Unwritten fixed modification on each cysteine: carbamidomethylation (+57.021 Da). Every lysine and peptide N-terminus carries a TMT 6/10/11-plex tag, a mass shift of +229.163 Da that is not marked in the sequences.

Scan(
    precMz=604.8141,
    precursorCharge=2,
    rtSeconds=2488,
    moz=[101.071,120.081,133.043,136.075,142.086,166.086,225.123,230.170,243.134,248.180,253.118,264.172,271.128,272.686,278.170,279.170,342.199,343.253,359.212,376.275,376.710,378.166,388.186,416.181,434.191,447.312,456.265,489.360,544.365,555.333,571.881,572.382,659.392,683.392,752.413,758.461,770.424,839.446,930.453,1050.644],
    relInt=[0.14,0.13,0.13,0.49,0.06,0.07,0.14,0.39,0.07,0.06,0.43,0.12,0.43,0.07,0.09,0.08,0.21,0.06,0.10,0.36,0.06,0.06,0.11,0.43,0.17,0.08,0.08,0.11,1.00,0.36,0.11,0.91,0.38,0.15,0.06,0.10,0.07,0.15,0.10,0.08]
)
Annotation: 166.086 = y1 +F | 279.170 = y2 +L | 359.212 = b1 +E | 456.265 = b2 +P | 555.333 = b3 +V | 683.392 = b4 +Q | 770.424 = b5 +S | 930.453 = b6 +C | 752.413 = b5-H2O | 101.071 = imm(Q) | 120.081 = imm(F) | 133.043 = imm(C(cam)) | 230.170 = tag ion
Candidate: EPVQSCLF, fairly high, 90%
Modifications: only the fixed ones; Molecular formula: C51[13C]4H86N11[15N]O16S; Monoisotopic mass: 1207.6110 Da; Error: +2.2 ppm; Share of listed intensity explained: 23%; Cleavages seen: 7 of 7; Source protein: SufD family Fe-S cluster assembly protein (DQK91_11755, A0A6P1ZIQ2); Protein positions: 123-130; Neutral mass: 1207.614 Da; Stretches of unproven order: none

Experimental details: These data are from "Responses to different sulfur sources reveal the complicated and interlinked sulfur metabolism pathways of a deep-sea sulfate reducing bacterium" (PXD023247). Source organism: Oceanidesulfovibrio marinus. Sample conditions: run type: fraction series; strain: CS1; material: cells. Proteolysis was carried out with trypsin. Acquisition: HCD on Q Exactive Plus.